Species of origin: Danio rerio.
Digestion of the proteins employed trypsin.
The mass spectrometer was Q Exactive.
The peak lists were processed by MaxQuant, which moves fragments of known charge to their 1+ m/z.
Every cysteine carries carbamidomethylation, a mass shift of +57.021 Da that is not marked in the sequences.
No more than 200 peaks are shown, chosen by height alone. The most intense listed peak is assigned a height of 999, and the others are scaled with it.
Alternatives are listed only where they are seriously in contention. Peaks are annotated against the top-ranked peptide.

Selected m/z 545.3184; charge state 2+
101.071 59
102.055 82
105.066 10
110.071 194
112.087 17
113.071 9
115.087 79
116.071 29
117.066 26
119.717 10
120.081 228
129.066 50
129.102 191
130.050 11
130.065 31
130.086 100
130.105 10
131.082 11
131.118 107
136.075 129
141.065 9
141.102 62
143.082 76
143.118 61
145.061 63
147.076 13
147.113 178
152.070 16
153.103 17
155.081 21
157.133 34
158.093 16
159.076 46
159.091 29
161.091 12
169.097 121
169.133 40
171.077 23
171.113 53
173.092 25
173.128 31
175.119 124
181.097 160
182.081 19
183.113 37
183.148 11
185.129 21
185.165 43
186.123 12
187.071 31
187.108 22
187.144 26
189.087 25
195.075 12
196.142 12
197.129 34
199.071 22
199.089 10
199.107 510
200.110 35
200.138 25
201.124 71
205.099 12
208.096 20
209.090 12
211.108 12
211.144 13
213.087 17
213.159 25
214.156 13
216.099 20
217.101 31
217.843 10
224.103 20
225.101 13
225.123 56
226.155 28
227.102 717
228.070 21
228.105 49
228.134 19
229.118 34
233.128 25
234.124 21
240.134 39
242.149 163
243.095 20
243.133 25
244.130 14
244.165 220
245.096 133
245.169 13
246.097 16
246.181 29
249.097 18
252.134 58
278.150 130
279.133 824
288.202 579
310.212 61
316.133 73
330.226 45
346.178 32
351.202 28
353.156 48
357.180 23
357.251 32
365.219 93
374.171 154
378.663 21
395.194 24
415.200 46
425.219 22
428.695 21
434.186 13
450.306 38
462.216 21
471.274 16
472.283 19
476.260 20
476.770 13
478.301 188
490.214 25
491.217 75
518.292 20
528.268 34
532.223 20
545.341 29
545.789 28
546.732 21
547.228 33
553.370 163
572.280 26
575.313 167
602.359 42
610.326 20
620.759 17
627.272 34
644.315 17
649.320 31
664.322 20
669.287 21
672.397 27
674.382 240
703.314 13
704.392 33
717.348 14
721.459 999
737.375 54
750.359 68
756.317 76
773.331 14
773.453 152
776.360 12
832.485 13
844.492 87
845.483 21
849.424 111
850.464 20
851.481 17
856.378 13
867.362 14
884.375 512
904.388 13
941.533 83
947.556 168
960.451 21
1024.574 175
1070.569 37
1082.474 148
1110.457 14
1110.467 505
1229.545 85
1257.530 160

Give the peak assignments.
147.113 y(1) +K, 244.165 y(2) +P, 357.251 y(3) +L, 553.370 y(5) +PV, 721.459 y(7) +PA, 947.556 y(9) +PE, 143.082 b(2) +AA, 240.134 b(3) +P, 129.102 y(1)-H2O, 130.086 y(1)-NH3, 226.155 y(2)-H2O, 832.485 y(8)-H2O, 115.087 a(2), 102.055 immonium E, 245.169 y(2) M+1

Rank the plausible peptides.
AAPEPAPVLPK - very strong

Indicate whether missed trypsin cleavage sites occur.
No site was missed.

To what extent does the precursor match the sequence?
The calculated m/z is 545.3188, so the error is -0.7 ppm.

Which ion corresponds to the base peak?
m/z 721.459 is y(7): the last 7 residues (PAPVLPK), charge 1+.

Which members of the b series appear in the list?
b2 and b3.